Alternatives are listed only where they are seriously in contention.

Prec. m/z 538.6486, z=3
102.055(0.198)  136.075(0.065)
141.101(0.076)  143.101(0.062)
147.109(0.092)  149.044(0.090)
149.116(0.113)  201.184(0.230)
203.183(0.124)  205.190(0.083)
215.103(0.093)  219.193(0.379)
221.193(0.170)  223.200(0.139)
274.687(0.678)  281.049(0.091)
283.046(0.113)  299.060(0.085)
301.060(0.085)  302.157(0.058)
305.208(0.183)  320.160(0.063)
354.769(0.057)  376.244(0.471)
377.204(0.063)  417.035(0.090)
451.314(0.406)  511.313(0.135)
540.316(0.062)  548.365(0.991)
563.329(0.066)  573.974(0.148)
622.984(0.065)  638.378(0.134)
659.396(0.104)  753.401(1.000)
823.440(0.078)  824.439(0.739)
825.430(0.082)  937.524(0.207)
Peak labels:
| m/z | ion |
|---|---|
| 102.06 | immonium E |
| 136.08 | immonium Y |
| 215.10 | int(VD) |
| 274.69 | y2++ |
| 305.21 | whole tag |
| 376.24 | b1+ |
| 451.31 | y1+ |
| 511.31 | a2+ |
| 548.37 | y2+ |
| 638.38 | b3+ |
| 659.40 | y3-H2O+ |
| 753.40 | b4+ |
| 824.44 | b5+ |
| 937.52 | b6+ |
Possible sequences:
1) [+304.2054]-AYVDALEPK[+304.2054]: 99%
PTMs: an iTRAQ 8-plex tag on the N-terminus and an iTRAQ 8-plex tag on K9 | Species: Phaeodactylum tricornutum | Order not fixed by the main ion series: Y2-V3

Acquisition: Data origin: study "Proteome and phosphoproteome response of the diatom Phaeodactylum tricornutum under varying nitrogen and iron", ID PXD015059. Origin (species): Phaeodactylum tricornutum. Proteins were proteolysed with trypsin. Instrument for these spectra: LTQ Orbitrap Velos.